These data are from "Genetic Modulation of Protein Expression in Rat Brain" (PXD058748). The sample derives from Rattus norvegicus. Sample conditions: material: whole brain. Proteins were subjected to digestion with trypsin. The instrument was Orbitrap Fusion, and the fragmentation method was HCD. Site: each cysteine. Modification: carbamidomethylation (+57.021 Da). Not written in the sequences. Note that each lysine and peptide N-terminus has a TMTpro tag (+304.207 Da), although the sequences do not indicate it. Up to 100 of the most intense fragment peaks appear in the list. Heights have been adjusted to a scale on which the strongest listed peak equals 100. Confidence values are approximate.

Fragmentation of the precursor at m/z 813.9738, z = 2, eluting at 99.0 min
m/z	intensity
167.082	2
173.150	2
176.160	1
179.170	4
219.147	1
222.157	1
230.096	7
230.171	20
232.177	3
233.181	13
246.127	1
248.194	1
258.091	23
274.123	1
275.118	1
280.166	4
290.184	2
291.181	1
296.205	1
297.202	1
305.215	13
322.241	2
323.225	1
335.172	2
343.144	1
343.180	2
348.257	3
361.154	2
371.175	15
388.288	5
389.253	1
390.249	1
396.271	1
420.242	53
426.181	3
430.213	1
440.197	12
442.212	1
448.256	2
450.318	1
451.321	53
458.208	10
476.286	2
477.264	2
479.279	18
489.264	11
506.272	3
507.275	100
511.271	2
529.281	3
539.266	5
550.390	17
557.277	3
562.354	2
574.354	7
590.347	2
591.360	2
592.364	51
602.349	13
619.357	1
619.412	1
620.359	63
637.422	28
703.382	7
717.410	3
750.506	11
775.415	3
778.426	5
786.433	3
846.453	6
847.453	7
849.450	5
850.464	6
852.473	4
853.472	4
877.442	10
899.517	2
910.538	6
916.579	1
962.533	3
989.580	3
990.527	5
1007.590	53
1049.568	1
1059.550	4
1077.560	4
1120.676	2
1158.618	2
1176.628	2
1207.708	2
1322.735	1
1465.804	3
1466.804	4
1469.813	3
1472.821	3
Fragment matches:
230.096  internal PC-CO
246.127  internal CL-CO
258.091  internal PC
274.123  internal CL
305.215  intact tag
343.144  internal CLS-H2O
361.154  internal CLS
371.175  internal IPC
420.242  b1
451.321  y1
458.208  internal SIPC
479.279  a2
489.264  b2-H2O
507.275  b2
550.390  y2
557.277  internal PCLSV
592.364  a3
602.349  b3-H2O
619.412  y3-H2O
620.359  b3
637.422  y3
717.410  b4
750.506  y4
849.450  a5
877.442  b5
910.538  y5
962.533  a6
989.580  y6-H2O
990.527  b6
1007.590  y6
1049.568  a7
1059.550  b7-H2O
1077.560  b7
1120.676  y7
1158.618  b8-H2O
1176.628  b8
1207.708  y8
Possible peptides:
#1 DSIPCLSVK | confident, 99%
Elemental formula: C59[13C]14H125N13[15N]4O21S
Precursor mass error: +1.4 ppm
Backbone bonds with an ion: 8 of 8
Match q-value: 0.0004
Protein: Syntaxin binding protein 5L (Stxbp5l, D3ZU84)
Position in protein: 604-612
Organism: Rattus norvegicus
Residues whose order the peaks leave open: none